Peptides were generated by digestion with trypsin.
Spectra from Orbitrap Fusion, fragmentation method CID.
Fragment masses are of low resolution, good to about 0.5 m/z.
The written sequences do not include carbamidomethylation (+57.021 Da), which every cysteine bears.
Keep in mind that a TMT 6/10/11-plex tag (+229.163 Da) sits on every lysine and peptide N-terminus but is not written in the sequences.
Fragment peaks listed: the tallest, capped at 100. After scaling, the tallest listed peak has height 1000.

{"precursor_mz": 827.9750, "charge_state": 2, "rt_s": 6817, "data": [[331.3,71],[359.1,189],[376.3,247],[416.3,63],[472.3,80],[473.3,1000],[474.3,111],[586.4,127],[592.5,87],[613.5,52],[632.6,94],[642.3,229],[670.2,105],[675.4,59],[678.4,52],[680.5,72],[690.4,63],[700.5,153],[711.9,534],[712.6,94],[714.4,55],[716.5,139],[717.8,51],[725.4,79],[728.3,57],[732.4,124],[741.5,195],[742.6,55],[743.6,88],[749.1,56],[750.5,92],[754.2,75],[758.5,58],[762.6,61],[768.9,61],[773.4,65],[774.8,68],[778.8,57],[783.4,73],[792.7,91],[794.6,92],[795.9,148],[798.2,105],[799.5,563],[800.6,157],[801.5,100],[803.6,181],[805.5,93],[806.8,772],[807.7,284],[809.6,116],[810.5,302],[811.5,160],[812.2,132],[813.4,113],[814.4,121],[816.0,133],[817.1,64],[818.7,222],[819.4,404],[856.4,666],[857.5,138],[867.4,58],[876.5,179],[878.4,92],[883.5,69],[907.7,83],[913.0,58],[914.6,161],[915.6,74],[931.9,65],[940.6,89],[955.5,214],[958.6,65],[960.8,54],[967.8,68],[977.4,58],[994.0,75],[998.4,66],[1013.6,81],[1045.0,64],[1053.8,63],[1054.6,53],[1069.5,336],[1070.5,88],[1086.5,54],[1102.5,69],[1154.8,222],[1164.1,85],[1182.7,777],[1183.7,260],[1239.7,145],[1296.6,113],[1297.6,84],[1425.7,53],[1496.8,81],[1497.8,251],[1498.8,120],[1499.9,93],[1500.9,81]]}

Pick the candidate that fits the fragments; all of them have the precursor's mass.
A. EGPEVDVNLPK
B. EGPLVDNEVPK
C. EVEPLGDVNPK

A

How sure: secure, 99%
Marked peaks: 376.3 y_1 | 473.3 y_2 | 586.4 y_3 | 700.5 y_4 | 799.5 y_5 | 914.6 y_6 | 1013.6 y_7 | 1239.7 y_9 | 359.1 b_1 | 416.3 b_2 | 642.3 b_4 | 741.5 b_5 | 856.4 b_6 | 955.5 b_7 | 1069.5 b_8 | 1182.7 b_9 | 331.3 a_1 | 819.4 p-H2O^2+ | 474.3 y_2 13C | 742.6 b_5 13C | 800.6 y_5 13C | 857.5 b_6 13C | 915.6 y_6 13C | 1070.5 b_8 13C | 1183.7 b_9 13C